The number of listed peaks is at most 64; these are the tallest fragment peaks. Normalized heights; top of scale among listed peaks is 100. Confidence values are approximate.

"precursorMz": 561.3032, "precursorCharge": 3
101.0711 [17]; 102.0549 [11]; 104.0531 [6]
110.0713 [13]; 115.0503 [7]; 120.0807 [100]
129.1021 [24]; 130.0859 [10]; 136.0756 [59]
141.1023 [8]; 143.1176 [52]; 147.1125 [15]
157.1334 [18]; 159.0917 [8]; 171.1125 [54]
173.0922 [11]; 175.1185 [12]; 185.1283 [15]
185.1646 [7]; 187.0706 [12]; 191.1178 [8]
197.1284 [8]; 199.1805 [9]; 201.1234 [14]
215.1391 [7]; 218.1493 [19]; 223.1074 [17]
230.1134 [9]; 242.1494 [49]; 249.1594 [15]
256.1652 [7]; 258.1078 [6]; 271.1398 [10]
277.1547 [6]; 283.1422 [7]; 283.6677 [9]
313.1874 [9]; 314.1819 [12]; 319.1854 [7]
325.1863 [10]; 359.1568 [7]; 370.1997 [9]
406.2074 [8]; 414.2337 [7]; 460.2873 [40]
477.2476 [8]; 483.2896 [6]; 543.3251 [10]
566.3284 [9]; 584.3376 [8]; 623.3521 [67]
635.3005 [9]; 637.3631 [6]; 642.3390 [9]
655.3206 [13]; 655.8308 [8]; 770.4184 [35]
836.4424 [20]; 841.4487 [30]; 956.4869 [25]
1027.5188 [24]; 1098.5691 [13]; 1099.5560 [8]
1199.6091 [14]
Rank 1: VAALQTAADAFYKAKN
Chance of being right: 0.99
Modified residues: none
Molecular formula: C76H120N20O23
Theoretical neutral mass: 1680.8835 Da
Mass error: +2.5 ppm
Cleavages seen: 10 of 15
Protein match: Vacuolar protein sorting-associated protein 16 homolog (VPS16, Q9H269)
Position in protein: 648-663
Measured neutral mass: 1680.888 Da
Peak identities: 460.2873 (y4), 623.3521 (y5), 770.4184 (y6), 956.4869 (y8), 1027.5188 (y9), 1098.5691 (y10), 1199.6091 (y11), 171.1125 (b2), 242.1494 (b3), 483.2896 (b5), 584.3376 (b6), 841.4487 (b9), 115.0503 (y1-H2O), 314.1819 (y3-H2O), 655.3206 (y12-H2O(2+)), 655.8308 (y12-NH3(2+)), 566.3284 (b6-H2O), 637.3631 (b7-H2O), 143.1176 (a2), 157.1334 (int(AL-CO)), 173.0922 (int(TA)), 185.1283 (int(AL)), 187.0706 (int(AD)), 230.1134 (int(QT)), 256.1652 (int(AAL)), 258.1078 (int(AAD)), 313.1874 (int(ALQ)), 359.1568 (int(TAAD)), 414.2337 (int(ALQT)), 101.0711 (imm. Q), 120.0807 (imm. F), 136.0756 (imm. Y)

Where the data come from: In terms of species, the sample is from Homo sapiens. Conditions of this sample: extract: K-GG peptide immunoprecipitation; dose: 15 mg protein input. The peptide ions were fragmented by HCD.